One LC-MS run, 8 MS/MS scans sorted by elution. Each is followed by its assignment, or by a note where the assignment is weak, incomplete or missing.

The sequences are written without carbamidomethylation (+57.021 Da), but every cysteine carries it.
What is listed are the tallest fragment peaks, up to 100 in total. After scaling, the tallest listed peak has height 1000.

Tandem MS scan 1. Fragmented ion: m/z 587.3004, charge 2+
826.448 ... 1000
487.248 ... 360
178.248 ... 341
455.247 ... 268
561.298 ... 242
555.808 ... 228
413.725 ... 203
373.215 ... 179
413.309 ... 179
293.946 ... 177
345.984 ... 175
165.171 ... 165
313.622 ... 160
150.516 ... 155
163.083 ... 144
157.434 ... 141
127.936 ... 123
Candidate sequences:
1. SLM(+15.99)PAERPEK (0.50)
Annotated peaks:
373.215: y3+
826.448: y7+
413.725: y7++
487.248: y8++

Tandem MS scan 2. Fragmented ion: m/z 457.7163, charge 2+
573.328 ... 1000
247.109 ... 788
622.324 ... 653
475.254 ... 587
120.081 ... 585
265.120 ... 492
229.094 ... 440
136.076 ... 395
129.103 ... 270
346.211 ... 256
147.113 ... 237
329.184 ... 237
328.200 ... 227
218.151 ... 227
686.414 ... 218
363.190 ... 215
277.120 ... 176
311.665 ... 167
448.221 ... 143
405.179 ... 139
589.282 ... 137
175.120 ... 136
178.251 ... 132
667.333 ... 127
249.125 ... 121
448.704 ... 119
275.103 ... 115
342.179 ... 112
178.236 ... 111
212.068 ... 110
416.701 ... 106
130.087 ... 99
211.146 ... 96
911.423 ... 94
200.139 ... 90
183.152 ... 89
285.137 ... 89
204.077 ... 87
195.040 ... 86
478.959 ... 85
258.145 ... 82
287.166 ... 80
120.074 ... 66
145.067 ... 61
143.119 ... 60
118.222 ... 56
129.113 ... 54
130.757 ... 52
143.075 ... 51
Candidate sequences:
1. EYFEQAK (0.95)
Source protein: Plant Late Embryo Abundant (LEA) related (lea-1, H2FLL1) | Residues: 1030-1036 | Protein's organism: Caenorhabditis elegans
Annotated peaks:
147.113: y1+
218.151: y2+
346.211: y3+
475.254: y4+
622.324: y5+
311.665: y5++
129.103: y1-H2O+
130.087: y1-NH3+
200.139: y2-H2O+
328.200: y3-H2O+
329.184: y3-NH3+
275.103: b2-H2O+
265.120: a2+
249.125: internal FE-CO
277.120: internal FE
405.179: internal FEQ
120.081: immonium F
136.076: immonium Y

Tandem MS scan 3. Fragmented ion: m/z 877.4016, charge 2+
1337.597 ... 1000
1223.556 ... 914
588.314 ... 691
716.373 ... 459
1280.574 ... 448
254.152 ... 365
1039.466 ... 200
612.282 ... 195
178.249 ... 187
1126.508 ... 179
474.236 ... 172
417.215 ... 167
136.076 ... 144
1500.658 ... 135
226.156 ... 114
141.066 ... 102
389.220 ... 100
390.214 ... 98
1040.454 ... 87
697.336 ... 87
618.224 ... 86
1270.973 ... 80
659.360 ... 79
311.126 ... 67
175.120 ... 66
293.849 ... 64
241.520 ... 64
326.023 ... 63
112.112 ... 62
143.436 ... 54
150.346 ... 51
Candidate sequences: no reliable match

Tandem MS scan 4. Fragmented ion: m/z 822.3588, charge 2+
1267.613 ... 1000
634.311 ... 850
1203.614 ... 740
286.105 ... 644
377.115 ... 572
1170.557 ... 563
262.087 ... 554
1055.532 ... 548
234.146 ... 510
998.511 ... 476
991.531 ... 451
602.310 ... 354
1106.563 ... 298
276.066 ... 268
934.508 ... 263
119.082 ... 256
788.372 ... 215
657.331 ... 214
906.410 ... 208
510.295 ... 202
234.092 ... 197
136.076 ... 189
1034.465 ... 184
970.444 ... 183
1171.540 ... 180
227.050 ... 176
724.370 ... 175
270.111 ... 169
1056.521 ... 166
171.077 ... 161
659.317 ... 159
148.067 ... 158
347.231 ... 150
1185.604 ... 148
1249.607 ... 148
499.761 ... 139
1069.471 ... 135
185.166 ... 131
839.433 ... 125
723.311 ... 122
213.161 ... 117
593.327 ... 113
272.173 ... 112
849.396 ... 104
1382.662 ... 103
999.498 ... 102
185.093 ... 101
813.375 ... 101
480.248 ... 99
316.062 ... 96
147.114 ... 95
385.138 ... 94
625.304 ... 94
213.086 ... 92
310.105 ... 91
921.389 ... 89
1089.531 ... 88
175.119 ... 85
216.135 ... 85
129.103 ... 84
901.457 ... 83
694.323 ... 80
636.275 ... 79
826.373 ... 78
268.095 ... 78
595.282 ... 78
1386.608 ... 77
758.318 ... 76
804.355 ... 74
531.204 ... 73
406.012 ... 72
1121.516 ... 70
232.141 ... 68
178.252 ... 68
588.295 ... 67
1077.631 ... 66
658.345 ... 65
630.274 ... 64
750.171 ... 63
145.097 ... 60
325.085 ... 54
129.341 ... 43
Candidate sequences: none found

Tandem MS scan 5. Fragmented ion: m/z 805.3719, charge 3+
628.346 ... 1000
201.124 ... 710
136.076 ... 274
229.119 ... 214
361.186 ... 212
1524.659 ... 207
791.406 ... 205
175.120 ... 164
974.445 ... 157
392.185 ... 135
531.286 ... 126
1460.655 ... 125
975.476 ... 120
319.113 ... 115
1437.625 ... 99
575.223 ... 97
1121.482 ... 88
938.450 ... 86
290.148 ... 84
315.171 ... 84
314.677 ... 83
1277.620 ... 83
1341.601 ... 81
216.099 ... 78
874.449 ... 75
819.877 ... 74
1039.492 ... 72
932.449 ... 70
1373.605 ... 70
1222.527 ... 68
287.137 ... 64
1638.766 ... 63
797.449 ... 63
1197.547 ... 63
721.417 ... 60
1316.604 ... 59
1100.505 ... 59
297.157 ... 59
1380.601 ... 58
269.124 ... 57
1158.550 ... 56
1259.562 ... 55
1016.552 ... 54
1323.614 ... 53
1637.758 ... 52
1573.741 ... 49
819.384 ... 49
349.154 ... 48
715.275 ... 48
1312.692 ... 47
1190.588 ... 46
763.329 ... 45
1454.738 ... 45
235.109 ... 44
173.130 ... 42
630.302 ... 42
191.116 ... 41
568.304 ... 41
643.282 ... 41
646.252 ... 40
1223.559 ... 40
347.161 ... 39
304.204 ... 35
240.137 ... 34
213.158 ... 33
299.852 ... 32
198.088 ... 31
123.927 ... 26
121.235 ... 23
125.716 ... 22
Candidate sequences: no confident match

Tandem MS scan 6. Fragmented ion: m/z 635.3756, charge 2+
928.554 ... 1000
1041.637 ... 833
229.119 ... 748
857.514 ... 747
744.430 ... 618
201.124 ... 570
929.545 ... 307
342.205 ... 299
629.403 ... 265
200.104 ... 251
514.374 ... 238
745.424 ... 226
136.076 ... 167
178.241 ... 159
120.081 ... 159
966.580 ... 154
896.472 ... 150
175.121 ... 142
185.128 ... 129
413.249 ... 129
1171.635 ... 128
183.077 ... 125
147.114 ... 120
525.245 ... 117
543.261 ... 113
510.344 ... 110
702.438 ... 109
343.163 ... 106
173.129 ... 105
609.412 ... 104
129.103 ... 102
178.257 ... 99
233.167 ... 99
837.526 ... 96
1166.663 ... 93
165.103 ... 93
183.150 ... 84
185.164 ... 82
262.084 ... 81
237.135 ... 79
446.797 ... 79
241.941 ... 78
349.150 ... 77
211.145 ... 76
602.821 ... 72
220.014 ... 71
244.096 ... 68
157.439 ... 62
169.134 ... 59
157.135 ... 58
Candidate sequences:
1. VELAIDDLIIR (0.99)
Source protein: protein kinase C (pkn-1, A0A4V0ILM7) | Residues: 350-360 | Protein's organism: Caenorhabditis elegans
Annotated peaks:
175.121: y1+
514.374: y4+
629.403: y5+
744.430: y6+
857.514: y7+
928.554: y8+
1041.637: y9+
229.119: b2+
342.205: b3+
201.124: a2+
157.135: internal LA-CO
185.128: internal LA

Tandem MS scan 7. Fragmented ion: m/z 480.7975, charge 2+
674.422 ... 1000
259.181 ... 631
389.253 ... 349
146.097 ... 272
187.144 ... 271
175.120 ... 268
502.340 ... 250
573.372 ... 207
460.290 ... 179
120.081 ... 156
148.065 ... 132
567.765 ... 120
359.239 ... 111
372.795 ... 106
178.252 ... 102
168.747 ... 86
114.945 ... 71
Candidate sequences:
1. YVPVLTIR (0.65)
Annotated peaks:
175.120: y1+
389.253: y3+
502.340: y4+

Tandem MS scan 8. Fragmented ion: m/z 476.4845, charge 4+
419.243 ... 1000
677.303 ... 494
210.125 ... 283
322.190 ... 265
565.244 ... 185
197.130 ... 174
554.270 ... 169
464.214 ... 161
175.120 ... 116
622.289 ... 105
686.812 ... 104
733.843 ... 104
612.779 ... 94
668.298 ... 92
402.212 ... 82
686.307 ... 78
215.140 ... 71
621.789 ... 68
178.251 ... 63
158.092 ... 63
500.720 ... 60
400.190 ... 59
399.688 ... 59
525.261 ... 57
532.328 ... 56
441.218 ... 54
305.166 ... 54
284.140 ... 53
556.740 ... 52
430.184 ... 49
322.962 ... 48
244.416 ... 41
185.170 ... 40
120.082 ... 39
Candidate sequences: no reliable match

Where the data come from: The material is from Caenorhabditis elegans. The study asks how two protective Pseudomonas isolates from the natural C. elegans microbiota change the host proteome. Wild-type worms were raised on peptone-free medium plates with lawns of P. lurida MYb11, P. fluorescens MYb115 or the control E. coli OP50, and were harvested as young adults, with four biological replicates per diet. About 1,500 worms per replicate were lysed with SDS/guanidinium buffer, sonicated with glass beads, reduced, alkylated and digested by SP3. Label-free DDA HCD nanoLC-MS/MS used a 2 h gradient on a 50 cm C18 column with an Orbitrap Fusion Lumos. Sample conditions: material: whole body; genotype: wild type; treatment: Pseudomonas lurida MYb11; time: 12 h post L4 (young adult); medium: peptone-free medium plates. enzyme=trypsin. The fragmentation method was HCD, and the measurements were made on Orbitrap Fusion Lumos.